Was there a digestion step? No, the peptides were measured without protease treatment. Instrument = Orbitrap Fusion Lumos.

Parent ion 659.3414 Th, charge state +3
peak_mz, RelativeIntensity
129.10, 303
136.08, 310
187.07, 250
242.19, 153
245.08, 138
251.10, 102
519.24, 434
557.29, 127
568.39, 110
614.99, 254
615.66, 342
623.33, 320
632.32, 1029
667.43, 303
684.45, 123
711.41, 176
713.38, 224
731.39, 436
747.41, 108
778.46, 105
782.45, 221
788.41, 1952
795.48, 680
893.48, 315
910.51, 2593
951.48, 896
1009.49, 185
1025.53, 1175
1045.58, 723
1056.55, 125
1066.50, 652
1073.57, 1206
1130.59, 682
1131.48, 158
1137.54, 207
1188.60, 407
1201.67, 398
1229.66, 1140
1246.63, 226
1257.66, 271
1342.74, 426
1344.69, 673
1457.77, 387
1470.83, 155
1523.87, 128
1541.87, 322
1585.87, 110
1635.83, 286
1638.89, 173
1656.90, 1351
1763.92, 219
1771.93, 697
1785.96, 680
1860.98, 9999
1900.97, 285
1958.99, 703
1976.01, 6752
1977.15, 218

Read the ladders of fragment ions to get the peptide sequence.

Precursor at m/z 659.3414 and 3+, hence neutral mass 1975.002 Da.

The y-ion series, read from the C-terminus, with a start of 19.018 (water plus a proton):
y(n) 519.24: +500.22 = a gap, left open
y(n) 632.32: +113.08 = L/I
y(n) 731.39: +99.07 = V
y(n) 788.41: +57.02 = G
y(n) 951.48: +163.07 = Y
y(n) 1066.50: +115.02 = D
y(n) 1635.83: +569.33 = a gap, left open
y(n) 1763.92: +128.09 = K
y(n) 1860.98: +97.06 = P
Going from the last y ion to the whole peptide (MH+): 115.03 = D

b-ion series, N-terminus onward, starting at 1.007 (a proton):
b(n) 711.41: +710.40 = a gap, left open
b(n) 782.45: +71.04 = A
b(n) 910.51: +128.06 = Q
b(n) 1025.53: +115.02 = D
b(n) 1188.60: +163.07 = Y
b(n) 1344.69: +156.09 = a gap consistent with R, or G + V
b(n) 1457.77: +113.08 = L/I
b(n) 1585.87: +128.10 = K
b(n) 1656.90: +71.03 = A
b(n) 1771.93: +115.03 = D
b(n) 1900.97: +129.04 = E
The last b ion falls 57.03 short of MH+ minus water, which corresponds to G

Across the two ladders, b 711.41 to the complement of y 1635.83: 370.22 = a gap, left open

Putting the steps together: DPK(370.22 Da)AQDYGVLKADEG. This is not a full sequence. Any L could be I.

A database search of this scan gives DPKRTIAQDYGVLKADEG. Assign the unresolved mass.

RTI accounts for the 370.22 gap (calc. 370.233).
Peptide mass: 1975.001 Da (calculated).

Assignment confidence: 99%
Annotated peaks:
y5	519.24
y6	632.32
y7	731.39
y8	788.41
y9	951.48
y10	1066.50
y15	1635.83
y16	1763.92
y17	1860.98
b6	711.41
b7	782.45
b8	910.51
b9	1025.53
b10	1188.60
b12	1344.69
b13	1457.77
b14	1585.87
b15	1656.90
b16	1771.93
b17	1900.97
y2-18	187.07
y7-18	713.38
b8-17	893.48
b15-18	1638.89
precursor	1976.01
LK internal	242.19
DE internal	245.08
PKRTIA internal	667.43
imm Y	136.08